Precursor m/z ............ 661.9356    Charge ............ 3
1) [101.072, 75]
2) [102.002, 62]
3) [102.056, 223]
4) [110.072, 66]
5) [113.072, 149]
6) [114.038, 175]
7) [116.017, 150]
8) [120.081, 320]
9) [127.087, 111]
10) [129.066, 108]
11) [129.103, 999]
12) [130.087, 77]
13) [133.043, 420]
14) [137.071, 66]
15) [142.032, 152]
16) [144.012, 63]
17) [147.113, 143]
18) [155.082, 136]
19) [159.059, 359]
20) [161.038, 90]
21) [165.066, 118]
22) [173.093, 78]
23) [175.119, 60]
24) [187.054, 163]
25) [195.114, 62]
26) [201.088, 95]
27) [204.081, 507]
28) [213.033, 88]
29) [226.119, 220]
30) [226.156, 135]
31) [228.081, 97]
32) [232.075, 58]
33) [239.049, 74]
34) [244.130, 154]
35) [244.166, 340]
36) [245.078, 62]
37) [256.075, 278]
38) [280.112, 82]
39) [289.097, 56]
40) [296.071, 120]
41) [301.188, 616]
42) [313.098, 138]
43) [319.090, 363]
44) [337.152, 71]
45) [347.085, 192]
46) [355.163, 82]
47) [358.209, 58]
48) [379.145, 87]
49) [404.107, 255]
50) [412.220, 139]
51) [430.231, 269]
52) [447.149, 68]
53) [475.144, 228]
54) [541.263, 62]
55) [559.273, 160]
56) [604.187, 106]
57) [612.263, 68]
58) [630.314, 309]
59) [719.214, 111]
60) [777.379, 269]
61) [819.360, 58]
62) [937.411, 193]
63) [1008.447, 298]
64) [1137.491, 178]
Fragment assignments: 147.113 y1 +K, 244.166 y2 +P, 301.188 y3 +G, 430.231 y4 +E, 559.273 y5 +E, 630.314 y6 +A, 777.379 y7 +F, 937.411 y8 +C[Carbamidomethyl], 1008.447 y9 +A, 1137.491 y10 +E, 819.360 y15(2+), 187.054 b1 +[Delta:H(2)C(2)]-C[Carbamidomethyl], 347.085 b2 +C[Carbamidomethyl], 404.107 b3 +G, 475.144 b4 +A, 604.187 b5 +E, 719.214 b6 +D, 129.103 y1-H2O, 130.087 y1-NH3, 226.156 y2-H2O, 412.220 y4-H2O, 541.263 y5-H2O, 159.059 a1, 319.090 a2, 447.149 a4, 101.072 internal GA-CO, 127.087 internal GP-CO, 129.066 internal GA, 155.082 internal GP, 173.093 internal AE-CO, 201.088 internal AE, 204.081 internal AC[Carbamidomethyl]-CO, 232.075 internal AC[Carbamidomethyl], 244.130 internal DK, 245.078 internal ED, 289.097 internal C[Carbamidomethyl]GA, 379.145 internal AC[Carbamidomethyl]F, 102.056 E immonium, 120.081 F immonium, 133.043 C(cam) immonium
Sequence: [Delta:H(2)C(2)]-C[Carbamidomethyl]C[Carbamidomethyl]GAEDKEAC[Carbamidomethyl]FAEEGPK
Assignment confidence: highly likely
Calculated mass: 1982.7808 Da | Intensity explained: 77% | Cleavages seen: 16 of 16 | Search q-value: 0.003 | Order not fixed by the main ion series: none

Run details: Sample species: Equus caballus. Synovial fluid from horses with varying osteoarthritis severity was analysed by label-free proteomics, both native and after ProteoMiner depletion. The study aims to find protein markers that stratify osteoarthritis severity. Conditions of this sample: material: synovial fluid; extract: native (no depletion). The enzyme used for digestion was trypsin. MS used: Q Exactive.